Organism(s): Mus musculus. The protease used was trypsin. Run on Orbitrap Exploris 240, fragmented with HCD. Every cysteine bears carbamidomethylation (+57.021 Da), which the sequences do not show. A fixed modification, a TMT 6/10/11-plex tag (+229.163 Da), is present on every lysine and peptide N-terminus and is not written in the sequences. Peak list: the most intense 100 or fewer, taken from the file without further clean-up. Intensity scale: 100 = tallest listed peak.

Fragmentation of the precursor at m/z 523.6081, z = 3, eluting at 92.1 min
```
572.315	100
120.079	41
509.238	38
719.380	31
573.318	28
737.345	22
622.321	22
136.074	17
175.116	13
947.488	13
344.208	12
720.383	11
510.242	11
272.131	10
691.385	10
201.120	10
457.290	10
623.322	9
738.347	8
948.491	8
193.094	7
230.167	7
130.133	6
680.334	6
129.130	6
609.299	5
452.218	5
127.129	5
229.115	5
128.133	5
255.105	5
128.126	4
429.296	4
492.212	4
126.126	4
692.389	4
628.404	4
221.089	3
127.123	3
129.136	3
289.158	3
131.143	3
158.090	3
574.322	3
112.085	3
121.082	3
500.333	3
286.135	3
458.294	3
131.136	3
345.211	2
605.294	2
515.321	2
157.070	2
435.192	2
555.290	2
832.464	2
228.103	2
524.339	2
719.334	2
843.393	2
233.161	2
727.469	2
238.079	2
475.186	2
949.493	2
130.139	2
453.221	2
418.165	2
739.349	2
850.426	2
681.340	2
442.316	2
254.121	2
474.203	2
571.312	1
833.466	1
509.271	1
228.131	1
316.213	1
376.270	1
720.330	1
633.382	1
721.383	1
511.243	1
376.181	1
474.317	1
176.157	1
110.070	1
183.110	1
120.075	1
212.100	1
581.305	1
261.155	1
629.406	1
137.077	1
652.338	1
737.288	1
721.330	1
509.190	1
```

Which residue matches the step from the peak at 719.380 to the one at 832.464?
The gap comes to 113.084. The residue that fits is leucine or isoleucine (L/I), residue mass 113.084.

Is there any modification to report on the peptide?
No, none to report.

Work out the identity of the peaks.
  112.09 imm(R-NH3)
  120.08 imm(F)
  121.08 imm(F) 13C
  126.13 reporter ion
  127.12 reporter ion
  127.13 reporter ion
  128.13 reporter ion
  128.13 reporter ion
  129.13 reporter ion
  129.14 reporter ion
  130.13 reporter ion
  130.14 reporter ion
  131.14 reporter ion
  131.14 reporter ion
  136.07 imm(Y)
  137.08 imm(Y) 13C
  158.09 y1-NH3
  175.12 y1
  193.09 GY-CO internal
  201.12 LD-CO internal
  221.09 GY internal
  229.12 LD internal
  230.17 tag ion
  233.16 FL-CO internal
  261.16 FL internal
  272.13 y2-NH3
  286.14 DLG internal
  289.16 y2
  316.21 a1
  344.21 b1
  345.21 b1 13C
  376.18 LDF internal
  429.30 a2
  435.19 y3-NH3
  452.22 y3
  453.22 y3 13C
  457.29 b2
  458.29 b2 13C
  492.21 y4-NH3
  509.24 y4
  510.24 y4 13C
  511.24 y4 13C2
  555.29 b3-NH3
  572.32 b3
  573.32 b3 13C
  574.32 b3 13C2
  605.29 y5-NH3
  622.32 y5
  623.32 y5 13C
  691.39 a4
  692.39 a4 13C
  719.33 y6-H2O
  719.38 b4
  720.38 b4 13C
  721.38 b4 13C2
  737.35 y6
  738.35 y6 13C
  739.35 y6 13C2
  832.46 b5
  833.47 b5 13C
  850.43 y7
  947.49 b6
  948.49 b6 13C
  949.49 b6 13C2

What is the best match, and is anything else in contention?
NLDFLDLGYNR
Conf.: confident, 99%
Also possible: none found